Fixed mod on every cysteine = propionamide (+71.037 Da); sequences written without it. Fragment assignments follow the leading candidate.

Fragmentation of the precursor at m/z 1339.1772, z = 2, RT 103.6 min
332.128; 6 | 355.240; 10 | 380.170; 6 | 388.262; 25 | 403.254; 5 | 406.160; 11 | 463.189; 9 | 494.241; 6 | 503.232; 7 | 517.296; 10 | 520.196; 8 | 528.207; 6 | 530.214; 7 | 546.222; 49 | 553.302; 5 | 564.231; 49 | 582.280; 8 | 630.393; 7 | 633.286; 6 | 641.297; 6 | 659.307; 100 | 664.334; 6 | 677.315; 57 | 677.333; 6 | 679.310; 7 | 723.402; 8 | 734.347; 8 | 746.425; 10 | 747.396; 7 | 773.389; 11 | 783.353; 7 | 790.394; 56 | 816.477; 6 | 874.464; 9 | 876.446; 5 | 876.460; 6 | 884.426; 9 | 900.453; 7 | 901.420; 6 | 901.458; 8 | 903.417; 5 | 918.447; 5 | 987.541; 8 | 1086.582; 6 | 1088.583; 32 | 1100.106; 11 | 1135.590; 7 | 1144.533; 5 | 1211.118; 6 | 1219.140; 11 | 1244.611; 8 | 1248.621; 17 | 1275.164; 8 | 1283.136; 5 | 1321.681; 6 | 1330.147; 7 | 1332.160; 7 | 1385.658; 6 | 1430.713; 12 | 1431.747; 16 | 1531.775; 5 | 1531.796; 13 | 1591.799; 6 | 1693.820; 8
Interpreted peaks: nothing assigned
Candidate peptides: unidentified
Neutral mass: 2676.340 Da

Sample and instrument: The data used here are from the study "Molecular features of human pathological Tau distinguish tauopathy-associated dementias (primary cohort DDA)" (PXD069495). The sample was obtained from Homo sapiens. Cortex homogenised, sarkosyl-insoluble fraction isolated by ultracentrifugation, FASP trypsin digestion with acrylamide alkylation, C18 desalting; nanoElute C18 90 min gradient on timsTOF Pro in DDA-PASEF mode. Experimental condition: material: cerebral cortex; clinical group: Alzheimer disease; extract: sarkosyl-insoluble fraction. Proteins were cut into peptides with trypsin. Acquired on timsTOF Pro.